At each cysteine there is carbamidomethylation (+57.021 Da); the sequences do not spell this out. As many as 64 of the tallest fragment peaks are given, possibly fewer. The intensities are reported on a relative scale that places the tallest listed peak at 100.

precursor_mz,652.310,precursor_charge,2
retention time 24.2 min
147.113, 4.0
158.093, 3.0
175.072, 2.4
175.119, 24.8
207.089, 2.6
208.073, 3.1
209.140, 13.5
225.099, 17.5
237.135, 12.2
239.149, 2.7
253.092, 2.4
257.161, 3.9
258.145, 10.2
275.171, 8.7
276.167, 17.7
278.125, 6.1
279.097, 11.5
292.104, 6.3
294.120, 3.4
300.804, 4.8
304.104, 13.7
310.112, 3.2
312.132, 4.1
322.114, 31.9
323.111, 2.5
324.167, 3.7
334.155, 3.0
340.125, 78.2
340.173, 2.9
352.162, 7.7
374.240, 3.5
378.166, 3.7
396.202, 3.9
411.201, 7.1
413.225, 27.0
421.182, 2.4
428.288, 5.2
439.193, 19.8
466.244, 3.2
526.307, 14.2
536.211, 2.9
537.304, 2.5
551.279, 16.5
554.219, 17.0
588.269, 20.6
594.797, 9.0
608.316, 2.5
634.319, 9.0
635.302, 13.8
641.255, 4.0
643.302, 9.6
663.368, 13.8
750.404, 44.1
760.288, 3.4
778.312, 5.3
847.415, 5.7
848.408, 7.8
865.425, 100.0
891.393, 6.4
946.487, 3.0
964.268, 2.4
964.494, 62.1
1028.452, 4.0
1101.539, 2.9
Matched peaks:
175.12 → y1
276.17 → y2
413.23 → y3
526.31 → y4
663.37 → y5
750.40 → y6
865.43 → y7
964.49 → y8
551.28 → y9++
594.80 → y10++
340.13 → b3
439.19 → b4
554.22 → b5
641.26 → b6
778.31 → b7
891.39 → b8
1028.45 → b9
158.09 → y1-NH3
396.20 → y3-NH3
847.42 → y7-H2O
848.41 → y7-NH3
946.49 → y8-H2O
322.11 → b3-H2O
421.18 → b4-H2O
536.21 → b5-H2O
175.07 → a2
312.13 → a3
411.20 → a4
643.30 → parent-H2O++
207.09 → int SH-H2O
209.14 → int HV-CO
225.10 → int SH
237.14 → int HV
324.17 → int SHV
352.16 → int HVD
Peptide: DSHVDSHLHTR (confidence 99%)
PTMs: none | Molecular formula: C53H82N20O19 | Intensity explained: 79% | Stretches of unproven order: none

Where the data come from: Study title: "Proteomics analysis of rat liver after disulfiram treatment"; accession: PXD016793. Origin (species): Rattus norvegicus. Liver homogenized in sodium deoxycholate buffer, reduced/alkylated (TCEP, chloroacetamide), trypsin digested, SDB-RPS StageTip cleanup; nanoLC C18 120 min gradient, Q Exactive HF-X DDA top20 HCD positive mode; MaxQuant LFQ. Sample conditions: strain: Sprague-Dawley; material: liver; treatment: disulfiram; dose: 100 mg/kg body weight; medium: standard diet; time: 12 weeks. Digestion protease: trypsin. Peptide fragmentation: HCD.